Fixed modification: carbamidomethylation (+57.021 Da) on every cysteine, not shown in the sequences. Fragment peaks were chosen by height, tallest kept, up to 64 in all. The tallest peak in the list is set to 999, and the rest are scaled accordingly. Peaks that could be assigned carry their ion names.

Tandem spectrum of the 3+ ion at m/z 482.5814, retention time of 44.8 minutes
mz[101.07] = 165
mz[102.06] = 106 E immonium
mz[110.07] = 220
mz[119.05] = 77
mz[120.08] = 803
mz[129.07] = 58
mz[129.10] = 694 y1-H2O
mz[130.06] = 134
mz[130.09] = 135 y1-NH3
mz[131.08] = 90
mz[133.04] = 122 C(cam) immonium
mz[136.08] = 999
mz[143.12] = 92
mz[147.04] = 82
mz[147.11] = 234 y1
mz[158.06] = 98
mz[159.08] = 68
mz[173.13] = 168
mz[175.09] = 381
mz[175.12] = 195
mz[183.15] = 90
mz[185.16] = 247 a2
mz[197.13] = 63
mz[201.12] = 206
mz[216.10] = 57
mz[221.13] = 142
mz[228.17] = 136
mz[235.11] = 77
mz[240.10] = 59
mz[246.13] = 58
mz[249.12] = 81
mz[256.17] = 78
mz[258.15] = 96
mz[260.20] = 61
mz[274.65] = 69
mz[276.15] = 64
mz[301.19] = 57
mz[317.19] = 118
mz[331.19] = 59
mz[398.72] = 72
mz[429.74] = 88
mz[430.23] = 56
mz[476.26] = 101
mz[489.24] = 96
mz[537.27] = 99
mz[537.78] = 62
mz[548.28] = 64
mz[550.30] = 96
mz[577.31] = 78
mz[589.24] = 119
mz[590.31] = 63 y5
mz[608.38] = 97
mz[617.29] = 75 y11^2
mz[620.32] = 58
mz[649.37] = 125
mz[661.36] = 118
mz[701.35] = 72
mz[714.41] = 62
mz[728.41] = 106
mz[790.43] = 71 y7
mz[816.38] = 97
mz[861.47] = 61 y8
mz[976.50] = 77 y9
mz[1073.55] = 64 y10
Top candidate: VICPDASLEDAKK
Posterior probability: 0.90
Formula: C61H104N16O22S; Calculated monoisotopic mass: 1444.7232 Da; Mass error: -0.6 ppm; Matched intensity: 22%; Cleavages seen: 7 of 12; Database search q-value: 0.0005; Protein: Parkinson disease protein 7 (PARK7, Q99497); Termini: one end was not made by the enzyme; Order not shown by the fragments: V1-I2, S7-L8, E9-K12

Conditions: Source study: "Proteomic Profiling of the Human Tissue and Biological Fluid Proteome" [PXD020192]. The analysed material came from Homo sapiens. enzyme=trypsin. Fragment spectra were generated by HCD and measured on Q Exactive HF.